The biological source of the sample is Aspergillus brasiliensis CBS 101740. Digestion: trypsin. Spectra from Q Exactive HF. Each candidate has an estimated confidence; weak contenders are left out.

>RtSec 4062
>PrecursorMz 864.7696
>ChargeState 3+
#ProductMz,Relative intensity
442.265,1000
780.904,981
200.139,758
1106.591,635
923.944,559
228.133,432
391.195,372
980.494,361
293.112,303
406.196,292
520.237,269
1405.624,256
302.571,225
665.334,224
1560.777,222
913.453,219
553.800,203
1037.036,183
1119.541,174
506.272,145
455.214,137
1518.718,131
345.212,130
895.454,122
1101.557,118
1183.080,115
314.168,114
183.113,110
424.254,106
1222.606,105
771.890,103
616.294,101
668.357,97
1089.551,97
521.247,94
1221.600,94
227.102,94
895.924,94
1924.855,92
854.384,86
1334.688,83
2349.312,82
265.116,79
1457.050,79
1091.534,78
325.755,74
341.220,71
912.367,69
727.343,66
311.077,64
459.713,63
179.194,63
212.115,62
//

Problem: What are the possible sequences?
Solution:
  NLYELLGNDPELDPNRAPEPPTK [firm]

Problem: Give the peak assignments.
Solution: 345.212 (y3), 442.265 (y4), 668.357 (y6), 1106.591 (y10), 553.800 (y10²⁺), 1221.600 (y11), 1334.688 (y12), 1560.777 (y14), 780.904 (y14²⁺), 923.944 (y17²⁺), 980.494 (y18²⁺), 1037.036 (y19²⁺), 1101.557 (y20²⁺), 1183.080 (y21²⁺), 228.133 (b2), 391.195 (b3), 520.237 (b4), 424.254 (y4-H2O), 1089.551 (y10-NH3), 771.890 (y14-H2O²⁺), 616.294 (b5-NH3), 200.139 (a2), 227.102 (internal PE), 265.116 (internal YE-CO), 293.112 (internal YE), 406.196 (internal LYE), 455.214 (internal DPEL), 665.334 (internal PNRAPE), 1222.606 (y11 13C)

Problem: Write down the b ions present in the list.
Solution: b2, b3 and b4.

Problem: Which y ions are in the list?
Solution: y3, y4, y6, y10, y11, y12, y14, y17, y18, y19, y20 and y21.